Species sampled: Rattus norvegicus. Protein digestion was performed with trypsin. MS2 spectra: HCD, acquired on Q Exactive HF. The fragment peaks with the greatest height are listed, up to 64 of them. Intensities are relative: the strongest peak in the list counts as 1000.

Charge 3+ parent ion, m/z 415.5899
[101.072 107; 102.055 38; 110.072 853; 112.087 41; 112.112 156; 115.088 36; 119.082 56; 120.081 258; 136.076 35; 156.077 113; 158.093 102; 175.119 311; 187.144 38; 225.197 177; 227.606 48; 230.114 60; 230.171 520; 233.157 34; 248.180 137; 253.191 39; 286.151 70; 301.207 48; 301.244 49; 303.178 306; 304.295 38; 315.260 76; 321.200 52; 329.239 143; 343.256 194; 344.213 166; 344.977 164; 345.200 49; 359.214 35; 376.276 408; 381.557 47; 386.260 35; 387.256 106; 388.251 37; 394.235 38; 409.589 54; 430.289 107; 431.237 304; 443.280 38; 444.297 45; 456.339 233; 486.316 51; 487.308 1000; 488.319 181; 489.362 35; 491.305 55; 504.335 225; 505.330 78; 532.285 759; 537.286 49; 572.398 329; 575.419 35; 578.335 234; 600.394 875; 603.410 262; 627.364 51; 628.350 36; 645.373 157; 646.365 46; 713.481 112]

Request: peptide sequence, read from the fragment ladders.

At charge 3+, a precursor m/z of 415.5899 gives a neutral mass of 1243.748 Da.

y ions in order from the C-terminus, measured from water plus a proton (19.018):
y1 175.119: +156.101 = R
y 303.178: +128.059 = perhaps Q, or A + G (order unknown)
y 431.237: +128.059 = Q
y 532.285: +101.048 = T
y 645.373: +113.088 = L/I
MH+ minus the last y ion: 599.38 = a stretch of undetermined residues

b series | from N-terminus | start H+ (1.007):
b1 329.239: +328.232 = V with the terminal +229.16
b2 430.289: +101.050 = T
b3 487.308: +57.019 = G
b4 600.394: +113.086 = L/I
b5 713.481: +113.087 = L/I

Reading, N- to C-terminus: [TMT6plex]-VTGLLTQ{128.059}R (unresolved stretches are given as masses). Each L may be isoleucine.

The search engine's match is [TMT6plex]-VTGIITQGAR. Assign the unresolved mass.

128.059 = GA (calculated 128.059)
The peptide's calculated mass is 1243.745 Da.

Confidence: 99%
Fragment ions:
mz,ion
487.308,b3
600.394,b4
532.285,y5
230.171,whole tag
572.398,a4
175.119,y1
303.178,y3
431.237,y4
645.373,y6
329.239,b1
713.481,b5
430.289,b2
101.072,imm Q
158.093,y1-NH3
286.151,y3-NH3
230.114,int(TQ)
409.589,p-H2O+++
627.364,y6-H2O
301.244,a1
112.087,imm R-NH3